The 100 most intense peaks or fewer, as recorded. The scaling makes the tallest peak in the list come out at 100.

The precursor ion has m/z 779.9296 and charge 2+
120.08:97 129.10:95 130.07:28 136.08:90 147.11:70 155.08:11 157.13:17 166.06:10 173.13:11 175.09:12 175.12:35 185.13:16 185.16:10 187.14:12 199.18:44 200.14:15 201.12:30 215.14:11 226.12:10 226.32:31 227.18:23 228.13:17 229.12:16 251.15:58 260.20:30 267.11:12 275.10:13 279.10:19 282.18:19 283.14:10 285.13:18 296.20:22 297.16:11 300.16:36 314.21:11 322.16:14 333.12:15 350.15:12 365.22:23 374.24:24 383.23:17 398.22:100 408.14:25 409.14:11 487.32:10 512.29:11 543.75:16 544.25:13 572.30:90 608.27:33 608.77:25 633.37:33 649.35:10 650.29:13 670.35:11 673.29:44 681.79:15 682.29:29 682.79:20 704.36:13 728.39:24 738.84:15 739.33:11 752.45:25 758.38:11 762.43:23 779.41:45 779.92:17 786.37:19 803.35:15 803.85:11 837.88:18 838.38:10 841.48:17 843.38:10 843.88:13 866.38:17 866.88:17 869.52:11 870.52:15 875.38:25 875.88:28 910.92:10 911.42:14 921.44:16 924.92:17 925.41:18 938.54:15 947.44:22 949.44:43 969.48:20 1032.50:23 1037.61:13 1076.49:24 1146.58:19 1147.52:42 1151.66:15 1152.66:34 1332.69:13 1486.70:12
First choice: IISVSSMLGVPAQEK
Est. probability: 0.90
Lower-ranked matches: nothing close
Calculated mass: 1557.8436 Da | Precursor error: +0.7 ppm | Explained intensity: 18% | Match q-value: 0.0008 | Taxon: Rattus norvegicus
Annotated peaks:
129.10 y(1)-18
147.11 y(1)
199.18 a(2)
227.18 b(2)
296.20 b(3)-18
314.21 b(3)
572.30 y(5)
728.39 y(7)
841.48 y(8)
1146.58 y(11)
1332.69 y(13)
Likely interfering peptide: TREGNDLYHEM(+15.99)IESGVINLK/3 at m/z 778.72, with y(2) 260.20, y(3) 374.24, y(4) 487.32, b(6) 673.29, b(7) 786.37, b(8) 949.44

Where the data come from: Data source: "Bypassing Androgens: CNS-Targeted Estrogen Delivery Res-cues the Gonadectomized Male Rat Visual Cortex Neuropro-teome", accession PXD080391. The sample was prepared from Rattus norvegicus. Recorded for this sample: strain: Brown Norway; material: visual cortex; treatment: orchiectomy. The sample was digested using trypsin. Mass spectrometer: Orbitrap Exploris 480.